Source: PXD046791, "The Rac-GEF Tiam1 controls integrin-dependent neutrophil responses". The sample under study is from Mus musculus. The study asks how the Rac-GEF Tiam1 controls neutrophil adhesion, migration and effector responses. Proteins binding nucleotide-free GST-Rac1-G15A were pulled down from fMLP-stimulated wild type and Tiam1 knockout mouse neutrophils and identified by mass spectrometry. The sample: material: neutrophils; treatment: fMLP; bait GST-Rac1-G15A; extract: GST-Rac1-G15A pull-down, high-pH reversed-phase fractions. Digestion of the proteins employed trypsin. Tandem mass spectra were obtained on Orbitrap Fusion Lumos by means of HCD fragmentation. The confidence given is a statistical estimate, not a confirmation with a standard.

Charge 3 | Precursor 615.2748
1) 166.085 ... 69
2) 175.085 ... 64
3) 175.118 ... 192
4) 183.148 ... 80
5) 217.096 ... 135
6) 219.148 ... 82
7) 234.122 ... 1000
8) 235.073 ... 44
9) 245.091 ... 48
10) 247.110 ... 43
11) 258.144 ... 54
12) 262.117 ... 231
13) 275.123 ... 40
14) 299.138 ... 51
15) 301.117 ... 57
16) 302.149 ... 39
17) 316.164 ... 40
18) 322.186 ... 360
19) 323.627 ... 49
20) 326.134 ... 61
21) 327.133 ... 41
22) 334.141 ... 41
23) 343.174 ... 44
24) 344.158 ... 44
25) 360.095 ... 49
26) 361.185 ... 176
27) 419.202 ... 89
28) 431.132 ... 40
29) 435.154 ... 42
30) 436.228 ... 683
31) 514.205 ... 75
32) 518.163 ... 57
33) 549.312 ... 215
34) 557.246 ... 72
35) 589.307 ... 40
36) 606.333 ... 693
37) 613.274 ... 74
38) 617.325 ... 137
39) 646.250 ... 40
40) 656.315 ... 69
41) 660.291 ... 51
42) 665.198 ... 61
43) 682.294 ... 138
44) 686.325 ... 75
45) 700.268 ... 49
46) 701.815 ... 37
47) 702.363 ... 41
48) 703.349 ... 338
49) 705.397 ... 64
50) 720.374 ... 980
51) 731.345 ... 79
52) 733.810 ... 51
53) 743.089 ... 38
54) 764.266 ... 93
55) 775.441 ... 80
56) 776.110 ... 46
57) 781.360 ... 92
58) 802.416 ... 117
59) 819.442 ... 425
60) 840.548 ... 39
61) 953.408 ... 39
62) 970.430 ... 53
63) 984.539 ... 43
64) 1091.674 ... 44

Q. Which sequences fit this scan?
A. NFVM[Oxidation]SAAHC[Trioxidation]VNGLNFR (probable)

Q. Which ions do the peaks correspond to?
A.
- 175.118: y1
- 234.122: a2
- 235.073: internal M[Oxidation]S
- 245.091: b2-17
- 247.110: internal VM[Oxidation]
- 262.117: b2
- 322.186: y2
- 334.141: internal VM[Oxidation]S
- 343.174: b3-18
- 344.158: b3-17
- 360.095: internal AHC[Trioxidation]
- 361.185: b3
- 419.202: y3-17
- 431.132: internal AAHC[Trioxidation]
- 436.228: y3
- 549.312: y4
- 589.307: y5-17
- 606.333: y5
- 660.291: y12-17(2+)
- 703.349: y6-17
- 720.374: y6
- 733.810: y13-17(2+)
- 802.416: y7-17
- 819.442: y7
- 953.408: y8-17
- 970.430: y8

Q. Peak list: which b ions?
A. b2 and b3.

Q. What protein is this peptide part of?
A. Neutrophil elastase (Elane, Q3UP87), residues 62 to 77.